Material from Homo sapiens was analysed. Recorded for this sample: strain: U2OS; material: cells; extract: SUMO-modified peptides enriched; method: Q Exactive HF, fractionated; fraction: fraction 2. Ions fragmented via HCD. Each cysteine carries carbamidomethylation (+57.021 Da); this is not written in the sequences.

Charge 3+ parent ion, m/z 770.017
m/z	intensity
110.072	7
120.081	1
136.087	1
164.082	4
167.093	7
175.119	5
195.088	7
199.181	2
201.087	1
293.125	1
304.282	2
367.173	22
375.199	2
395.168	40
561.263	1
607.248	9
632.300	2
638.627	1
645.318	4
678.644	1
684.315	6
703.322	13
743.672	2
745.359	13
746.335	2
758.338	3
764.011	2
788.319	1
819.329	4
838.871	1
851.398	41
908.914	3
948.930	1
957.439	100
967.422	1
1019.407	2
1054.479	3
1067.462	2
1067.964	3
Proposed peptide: AEGHPDPDAELQRMEQEAER
Assignment confidence: 90%
Other candidates: none
Theoretical neutral mass: 2307.0186 Da | Explained intensity: 94% | Source protein: RNA-binding protein 25 (RBM25, P49756) | Location: 552-571
Ion assignments:
ion	m/z
imm. H	110.072
internal GH-CO	167.093
y1	175.119
internal GH	195.088
b2	201.087
a4	367.173
y3	375.199
b4	395.168
b6	607.248
y5	632.300
y10 2+	645.318
y17 3+	684.315
y18 3+	703.322
y12 2+	745.359
y19 3+	746.335
prec-H2O 3+	764.011
b8	819.329
b15 2+	838.871
y14 2+	851.398
y15 2+	908.914
y16-NH3 2+	948.930
y16 2+	957.439
b17 2+	967.422
b10	1019.407
y18 2+	1054.479
b19 2+	1067.462
b19 2+ isotope	1067.964